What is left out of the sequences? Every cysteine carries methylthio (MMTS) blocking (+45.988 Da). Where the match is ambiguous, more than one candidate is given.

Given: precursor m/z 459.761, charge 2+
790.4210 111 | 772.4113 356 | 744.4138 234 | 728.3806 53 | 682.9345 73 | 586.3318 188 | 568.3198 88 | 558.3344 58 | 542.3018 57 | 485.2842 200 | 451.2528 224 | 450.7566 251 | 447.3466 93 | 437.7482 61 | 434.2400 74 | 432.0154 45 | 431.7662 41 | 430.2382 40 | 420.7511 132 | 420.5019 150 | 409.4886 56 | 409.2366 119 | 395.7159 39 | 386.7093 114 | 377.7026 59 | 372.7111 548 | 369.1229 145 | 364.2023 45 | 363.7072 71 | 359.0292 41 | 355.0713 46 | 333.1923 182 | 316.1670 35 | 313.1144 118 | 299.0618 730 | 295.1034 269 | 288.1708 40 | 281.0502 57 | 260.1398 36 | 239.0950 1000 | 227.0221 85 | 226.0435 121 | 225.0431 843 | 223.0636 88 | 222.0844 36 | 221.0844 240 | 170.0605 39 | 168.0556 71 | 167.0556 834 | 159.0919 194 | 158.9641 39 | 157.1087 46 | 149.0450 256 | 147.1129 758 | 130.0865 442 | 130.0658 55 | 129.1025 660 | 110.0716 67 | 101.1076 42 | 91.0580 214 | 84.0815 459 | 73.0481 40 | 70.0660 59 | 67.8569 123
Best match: RKAETWK
Estimated probability: 0.90
Chemical formula: C41H67N13O11 | Theoretical neutral mass: 917.5083 Da | Bonds covered: 3 of 6 | Order taken from the database: R1-E4
Peak assignments: imm(K-NH3) at 84.0815, imm(K) at 101.1076, y1-H2O at 129.1025, y1-NH3 at 130.0865, y1 at 147.1129, imm(W) at 159.0919, y2-NH3 at 316.1670, y2 at 333.1923, b6-H2O++ at 377.7026, b6++ at 386.7093, y3 at 434.2400, parent-H2O++ at 450.7566, parent-NH3++ at 451.2528, b4 at 485.2842, a5 at 558.3344, b5-H2O at 568.3198, b5 at 586.3318, a6 at 744.4138, b6 at 772.4113

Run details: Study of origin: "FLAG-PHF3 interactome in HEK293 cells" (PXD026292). Taxonomy: Homo sapiens. enzyme=trypsin. How were the spectra acquired? On Q Exactive, using HCD.